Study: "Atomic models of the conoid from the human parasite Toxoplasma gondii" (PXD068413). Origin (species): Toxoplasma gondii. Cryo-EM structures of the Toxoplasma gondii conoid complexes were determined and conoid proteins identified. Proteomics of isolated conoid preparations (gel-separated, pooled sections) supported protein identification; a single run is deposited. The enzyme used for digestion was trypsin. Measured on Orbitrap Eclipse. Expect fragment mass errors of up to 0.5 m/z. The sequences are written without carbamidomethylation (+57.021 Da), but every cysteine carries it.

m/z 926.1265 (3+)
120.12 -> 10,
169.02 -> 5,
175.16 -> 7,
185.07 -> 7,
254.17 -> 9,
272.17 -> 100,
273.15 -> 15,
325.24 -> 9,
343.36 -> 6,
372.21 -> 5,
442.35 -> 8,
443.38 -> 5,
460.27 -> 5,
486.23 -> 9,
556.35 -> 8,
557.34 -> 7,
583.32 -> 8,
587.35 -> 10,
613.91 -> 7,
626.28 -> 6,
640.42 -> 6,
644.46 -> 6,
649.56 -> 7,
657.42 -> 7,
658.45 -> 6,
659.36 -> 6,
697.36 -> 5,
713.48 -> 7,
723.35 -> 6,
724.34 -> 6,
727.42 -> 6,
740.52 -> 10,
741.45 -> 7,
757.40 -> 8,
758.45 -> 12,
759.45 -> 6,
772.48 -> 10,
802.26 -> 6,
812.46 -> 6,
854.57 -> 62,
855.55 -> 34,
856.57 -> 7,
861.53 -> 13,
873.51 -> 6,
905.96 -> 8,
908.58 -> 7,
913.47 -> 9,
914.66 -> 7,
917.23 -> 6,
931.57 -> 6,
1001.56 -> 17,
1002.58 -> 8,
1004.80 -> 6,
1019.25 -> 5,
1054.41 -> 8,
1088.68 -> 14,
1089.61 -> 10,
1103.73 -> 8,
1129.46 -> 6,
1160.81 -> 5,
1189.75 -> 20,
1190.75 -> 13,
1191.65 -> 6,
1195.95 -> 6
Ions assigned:
175.16  y1
486.23  y4
587.35  y5
757.40  y7
854.57  y8
1001.56  y9
1088.68  y10
1189.75  y11
185.07  b2
343.36  b4
442.35  b5
556.35  b6
657.42  b7
758.45  b8
325.24  b4-H2O
640.42  b7-NH3
254.17  b3-H2O or y2-H2O
272.17  y2 or b3
740.52  b8-H2O or y7-NH3
120.12  immonium F
759.45  b8 iso1
1002.58  y9 iso1
1089.61  y10 iso1
1190.75  y11 iso1
Assignment: ALSAVNTTPSGEDASSVTSFPAVTVDPR [0.99]
PTMs: none
Calculated mass: 2775.3563 Da
Precursor error: +0.5 ppm
Explained intensity: 56%
Bonds covered: 14 of 27
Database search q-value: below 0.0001
Protein: Transmembrane protein (TGME49_233220, S8F2E2)
Location: 832-859
Species: Toxoplasma gondii
Measured neutral mass: 2775.358 Da
Order taken from the database: A1-L2, S3-A4, P9-V17, A22-V23, V25-P27